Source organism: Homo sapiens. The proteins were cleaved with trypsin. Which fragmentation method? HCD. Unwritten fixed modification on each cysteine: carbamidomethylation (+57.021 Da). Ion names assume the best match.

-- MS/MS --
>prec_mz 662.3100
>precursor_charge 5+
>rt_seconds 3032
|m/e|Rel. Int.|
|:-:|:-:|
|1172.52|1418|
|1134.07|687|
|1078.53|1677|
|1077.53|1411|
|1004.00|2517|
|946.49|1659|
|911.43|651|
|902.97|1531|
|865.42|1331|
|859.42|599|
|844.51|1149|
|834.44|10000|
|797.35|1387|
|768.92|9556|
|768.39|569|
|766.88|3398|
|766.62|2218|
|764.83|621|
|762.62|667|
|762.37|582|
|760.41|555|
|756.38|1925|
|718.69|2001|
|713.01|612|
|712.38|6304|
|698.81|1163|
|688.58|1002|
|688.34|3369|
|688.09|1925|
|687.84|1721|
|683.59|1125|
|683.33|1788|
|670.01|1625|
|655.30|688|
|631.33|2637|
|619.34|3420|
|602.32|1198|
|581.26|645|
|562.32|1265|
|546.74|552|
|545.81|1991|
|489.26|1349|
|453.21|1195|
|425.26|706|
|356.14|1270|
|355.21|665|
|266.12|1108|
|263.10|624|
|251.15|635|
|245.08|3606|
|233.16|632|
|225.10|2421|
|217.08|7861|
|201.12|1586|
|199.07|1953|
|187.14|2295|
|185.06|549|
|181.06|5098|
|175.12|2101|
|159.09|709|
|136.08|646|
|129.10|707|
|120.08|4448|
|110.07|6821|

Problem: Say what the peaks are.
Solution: 175.12 is y1, 355.21 is y5^2+, 489.26 is y7^2+, 545.81 is y8^2+, 619.34 is y9^2+, 712.38 is y10^2+, 768.92 is y11^2+, 834.44 is y12^2+, 902.97 is y13^2+, 602.32 is y13^3+, 946.49 is y14^2+, 631.33 is y14^3+, 1004.00 is y15^2+, 1077.53 is y16^2+, 718.69 is y16^3+, 1134.07 is y17^2+, 756.38 is y17^3+, 245.08 is b2, 760.41 is y11-NH3^2+, 217.08 is a2, 201.12 is internal SL, 225.10 is internal SH, 251.15 is internal LH, 263.10 is internal FD, 266.12 is internal HQ, 356.14 is internal SHM, 453.21 is internal DSLH, 110.07 is immonium H, 120.08 is immonium F, 159.09 is immonium W

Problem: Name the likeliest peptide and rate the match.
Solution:
* DEDSLHQTDLFDSHMLWFLMHHLRQR | 90%

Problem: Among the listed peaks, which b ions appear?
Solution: b2.

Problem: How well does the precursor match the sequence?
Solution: The computed m/z is 662.3163; the error is therefore -9.5 ppm.

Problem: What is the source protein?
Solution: DDB1- and CUL4-associated factor 8 (DCAF8, Q5TAQ9), residues 530 to 555.